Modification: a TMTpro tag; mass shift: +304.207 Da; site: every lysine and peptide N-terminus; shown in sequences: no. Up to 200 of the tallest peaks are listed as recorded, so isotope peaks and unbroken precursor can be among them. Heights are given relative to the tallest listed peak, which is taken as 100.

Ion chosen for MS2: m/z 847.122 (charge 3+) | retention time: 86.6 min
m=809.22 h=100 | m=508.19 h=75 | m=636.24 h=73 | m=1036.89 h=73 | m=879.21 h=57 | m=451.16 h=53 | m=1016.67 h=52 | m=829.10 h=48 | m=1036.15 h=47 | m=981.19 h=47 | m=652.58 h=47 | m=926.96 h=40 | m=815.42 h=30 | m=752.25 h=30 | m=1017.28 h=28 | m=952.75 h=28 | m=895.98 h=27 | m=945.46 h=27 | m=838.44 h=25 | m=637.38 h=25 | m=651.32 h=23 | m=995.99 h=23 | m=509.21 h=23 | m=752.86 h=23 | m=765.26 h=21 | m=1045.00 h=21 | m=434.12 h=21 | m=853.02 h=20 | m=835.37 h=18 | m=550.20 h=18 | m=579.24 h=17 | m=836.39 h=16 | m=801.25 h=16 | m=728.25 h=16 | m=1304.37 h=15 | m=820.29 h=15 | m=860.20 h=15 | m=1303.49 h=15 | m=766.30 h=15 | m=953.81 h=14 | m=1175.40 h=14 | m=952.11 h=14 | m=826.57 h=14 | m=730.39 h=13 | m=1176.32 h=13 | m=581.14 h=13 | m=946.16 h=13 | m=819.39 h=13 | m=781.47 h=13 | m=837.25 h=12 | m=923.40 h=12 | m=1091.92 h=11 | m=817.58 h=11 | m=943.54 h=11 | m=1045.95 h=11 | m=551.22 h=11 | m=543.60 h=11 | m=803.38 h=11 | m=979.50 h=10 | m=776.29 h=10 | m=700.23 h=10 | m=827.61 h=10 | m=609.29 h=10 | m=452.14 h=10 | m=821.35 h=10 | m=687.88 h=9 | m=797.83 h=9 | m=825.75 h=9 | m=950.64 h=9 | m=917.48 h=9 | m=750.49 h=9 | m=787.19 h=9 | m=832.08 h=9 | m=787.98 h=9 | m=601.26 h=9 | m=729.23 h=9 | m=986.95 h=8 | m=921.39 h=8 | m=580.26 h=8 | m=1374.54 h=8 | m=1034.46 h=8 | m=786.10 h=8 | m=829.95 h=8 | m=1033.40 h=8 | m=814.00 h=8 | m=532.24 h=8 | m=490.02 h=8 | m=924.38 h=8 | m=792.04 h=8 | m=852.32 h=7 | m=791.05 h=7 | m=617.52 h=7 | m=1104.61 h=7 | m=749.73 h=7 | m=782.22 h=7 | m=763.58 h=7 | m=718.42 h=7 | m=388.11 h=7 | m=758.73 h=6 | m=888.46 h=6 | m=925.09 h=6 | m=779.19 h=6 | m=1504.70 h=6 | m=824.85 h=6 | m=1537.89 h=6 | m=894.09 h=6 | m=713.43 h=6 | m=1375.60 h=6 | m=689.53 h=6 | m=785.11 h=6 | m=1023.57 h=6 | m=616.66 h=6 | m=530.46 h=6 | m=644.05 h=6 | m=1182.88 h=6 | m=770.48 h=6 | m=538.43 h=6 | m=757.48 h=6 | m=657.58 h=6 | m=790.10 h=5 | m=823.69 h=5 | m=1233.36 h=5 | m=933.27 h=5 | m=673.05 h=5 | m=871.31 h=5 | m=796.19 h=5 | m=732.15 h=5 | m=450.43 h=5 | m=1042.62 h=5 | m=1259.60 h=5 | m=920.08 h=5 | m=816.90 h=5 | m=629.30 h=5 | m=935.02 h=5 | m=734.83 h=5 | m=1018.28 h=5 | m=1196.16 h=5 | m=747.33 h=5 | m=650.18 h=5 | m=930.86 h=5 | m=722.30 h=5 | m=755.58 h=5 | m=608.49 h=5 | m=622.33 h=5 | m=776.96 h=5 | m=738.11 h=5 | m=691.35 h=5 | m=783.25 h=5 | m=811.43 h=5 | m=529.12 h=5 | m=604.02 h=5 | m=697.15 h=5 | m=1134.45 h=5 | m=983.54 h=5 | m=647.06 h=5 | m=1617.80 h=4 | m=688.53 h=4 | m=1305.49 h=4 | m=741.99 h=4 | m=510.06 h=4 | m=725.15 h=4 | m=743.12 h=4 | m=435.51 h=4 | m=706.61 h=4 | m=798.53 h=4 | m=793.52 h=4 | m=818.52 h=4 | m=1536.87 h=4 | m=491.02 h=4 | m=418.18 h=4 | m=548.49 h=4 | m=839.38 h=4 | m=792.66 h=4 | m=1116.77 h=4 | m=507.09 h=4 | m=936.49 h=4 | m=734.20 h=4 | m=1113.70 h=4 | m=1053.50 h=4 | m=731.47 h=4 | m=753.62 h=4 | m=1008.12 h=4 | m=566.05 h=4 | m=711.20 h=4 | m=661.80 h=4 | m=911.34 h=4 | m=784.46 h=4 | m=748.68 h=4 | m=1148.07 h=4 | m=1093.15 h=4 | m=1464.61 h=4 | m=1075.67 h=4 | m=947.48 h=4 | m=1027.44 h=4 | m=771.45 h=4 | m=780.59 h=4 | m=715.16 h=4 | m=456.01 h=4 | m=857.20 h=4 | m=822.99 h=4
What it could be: {"GPADSLSTAAGAAELSAEGAGK": "99%"}
Chemical formula: C95[13C]14H181N25[15N]4O39; Calculated monoisotopic mass: 2538.3423 Da; Bond coverage: 12 of 21; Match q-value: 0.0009; Protein: Interferon regulatory factor 2-binding protein 2 (IRF2BP2, Q7Z5L9); Protein's organism: Homo sapiens; Observed mass: 2538.344 Da
Peak assignments:
y1-NH3: 434.12
y1: 451.16
y1 isotope: 452.14
y2: 508.19
y2 isotope: 509.21
y3: 579.24
y3 isotope: 580.26
y4: 636.24
y4 isotope: 637.38
b12 2+: 652.58
b13 2+: 687.88
y5-H2O: 747.33
b14 2+: 752.25
y5: 765.26
b15 2+: 809.22
y6: 836.39
y7: 923.40
y7 isotope: 924.38
b18-H2O 2+: 943.54
b19 2+: 981.19
b20 2+: 1016.67
b8: 1033.40
b21-H2O 2+: 1036.15
b21 2+: 1045.00
b10: 1175.40
b10 isotope: 1176.32
b12: 1303.49
b12 isotope: 1304.37
b13: 1374.54
b13 isotope: 1375.60

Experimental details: Species of origin: Homo sapiens. The sample: strain: THP-1; material: cells, anti-FLAG immunoprecipitate; treatment: anti-FLAG pull-down; mixed bait: parental, FLAG-KANSL2, FLAG-KANSL3, FLAG-KAT8. Cleavage enzyme: trypsin. Run on Orbitrap Fusion Lumos, fragmented with CID. Fragment m/z values are accurate only to about 0.5.